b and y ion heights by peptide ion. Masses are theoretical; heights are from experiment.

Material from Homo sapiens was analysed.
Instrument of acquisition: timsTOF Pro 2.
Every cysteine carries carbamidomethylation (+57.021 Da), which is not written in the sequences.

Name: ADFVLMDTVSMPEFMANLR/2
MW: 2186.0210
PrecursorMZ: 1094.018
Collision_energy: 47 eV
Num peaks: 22
334.14 34 b(3)
402.25 31 y(3)
433.21 75 b(4)
473.28 15 y(4)
546.29 100 b(5)
604.32 36 y(5)
677.33 36 b(6)
751.39 21 y(6)
792.36 32 b(7)
880.43 3 y(7)
893.41 42 b(8)
977.49 100 y(8)
992.48 24 b(9)
1079.51 26 b(10)
1108.53 62 y(9)
1195.56 61 y(10)
1210.55 10 b(11)
1294.63 18 y(11)
1307.60 22 b(12)
1395.68 24 y(12)
1510.70 15 y(13)
1641.74 6 y(14)

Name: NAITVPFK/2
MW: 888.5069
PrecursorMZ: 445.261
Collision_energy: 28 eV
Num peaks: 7
294.18 33 y(2)
299.17 20 b(3)
391.23 100 y(3)
490.30 30 y(4)
591.35 56 y(5)
704.43 42 y(6)
775.47 61 y(7)

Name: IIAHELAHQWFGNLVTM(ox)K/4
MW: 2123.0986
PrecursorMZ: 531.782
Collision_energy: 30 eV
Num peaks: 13
294.15 29 y(2)
395.20 77 y(3)
494.26 30 y(4)
507.28 38 b(9)^2
564.31 32 b(5)
600.32 36 b(10)^2
607.35 58 y(5)
677.40 10 b(6)
702.36 46 b(12)^2
759.39 100 b(13)^2
778.41 22 y(7)
815.93 42 b(14)^2
1013.55 16 b(9)

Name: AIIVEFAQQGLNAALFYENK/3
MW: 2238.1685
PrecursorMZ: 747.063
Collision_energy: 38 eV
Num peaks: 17
298.21 55 b(3)
350.67 6 y(5)^2
390.20 54 y(3)
526.32 37 b(5)
553.26 54 y(4)
673.39 100 b(6)
700.33 42 y(5)
744.43 34 b(7)
748.38 36 y(13)^2
813.41 28 y(6)
872.49 21 b(8)
884.45 37 y(7)
955.49 38 y(8)
1069.53 44 y(9)
1084.57 28 y(19)^2
1182.62 32 y(10)
1367.70 41 y(12)

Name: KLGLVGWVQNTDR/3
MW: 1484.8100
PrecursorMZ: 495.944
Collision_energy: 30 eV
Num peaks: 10
391.19 35 y(3)
412.29 81 b(4)
505.24 32 y(4)
511.36 100 b(5)
568.38 78 b(6)
594.31 47 y(10)^2
633.30 42 y(5)
732.36 16 y(6)
754.46 88 b(7)
853.53 40 b(8)

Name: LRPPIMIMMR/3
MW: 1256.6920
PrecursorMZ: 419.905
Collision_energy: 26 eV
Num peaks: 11
306.16 40 y(2)
367.25 34 b(3)
437.20 100 y(3)
446.23 29 y(7)^2
550.28 33 y(4)
577.38 80 b(5)
681.32 58 y(5)
708.42 19 b(6)
794.41 23 y(6)
821.51 18 b(7)
891.46 29 y(7)

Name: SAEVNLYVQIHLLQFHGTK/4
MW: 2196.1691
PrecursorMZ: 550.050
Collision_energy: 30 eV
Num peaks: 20
248.16 60 y(2)
288.12 49 b(3)
359.19 60 y(6)^2
387.19 33 b(4)
442.24 43 y(4)
501.23 13 b(5)
540.80 100 y(9)^2
589.31 36 y(5)
614.31 25 b(6)
710.91 55 y(12)^2
717.37 29 y(6)
792.44 45 y(13)^2
830.45 36 y(7)
848.98 36 y(14)^2
906.00 35 y(15)^2
943.54 14 y(8)
955.54 43 y(16)^2
1080.59 18 y(9)
1193.68 22 y(10)
1321.74 44 y(11)

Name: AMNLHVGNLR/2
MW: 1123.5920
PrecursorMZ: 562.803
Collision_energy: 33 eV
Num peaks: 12
317.13 53 b(3)
402.25 30 y(3)
430.21 42 b(4)
459.27 24 y(4)
558.34 100 y(5)
567.27 53 b(5)
666.34 24 b(6)
695.39 64 y(6)
723.36 34 b(7)
808.48 25 y(7)
837.40 21 b(8)
922.52 22 y(8)

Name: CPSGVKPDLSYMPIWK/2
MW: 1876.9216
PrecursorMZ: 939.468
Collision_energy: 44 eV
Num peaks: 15
333.19 47 y(2)
501.21 73 b(5)
543.33 92 y(4)
629.31 28 b(6)
674.37 100 y(5)
837.43 35 y(6)
841.39 25 b(8)
924.46 31 y(7)
954.47 32 b(9)
1037.55 34 y(8)
1041.50 31 b(10)
1204.57 39 b(11)
1249.63 20 y(10)
1335.61 40 b(12)
1377.72 40 y(11)

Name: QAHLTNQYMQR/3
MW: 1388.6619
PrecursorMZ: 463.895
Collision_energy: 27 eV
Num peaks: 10
303.18 36 y(2)
333.17 66 b(6)^2
337.16 100 b(3)
434.22 72 y(3)
551.29 46 b(5)
597.28 48 y(4)
665.34 87 b(6)
725.34 49 y(5)
793.40 38 b(7)
940.43 16 y(7)

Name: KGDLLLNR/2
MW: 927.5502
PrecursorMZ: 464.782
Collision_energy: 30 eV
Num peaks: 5
402.25 75 y(3)
515.33 74 y(4)
628.41 23 y(5)
743.44 84 y(6)
800.46 100 y(7)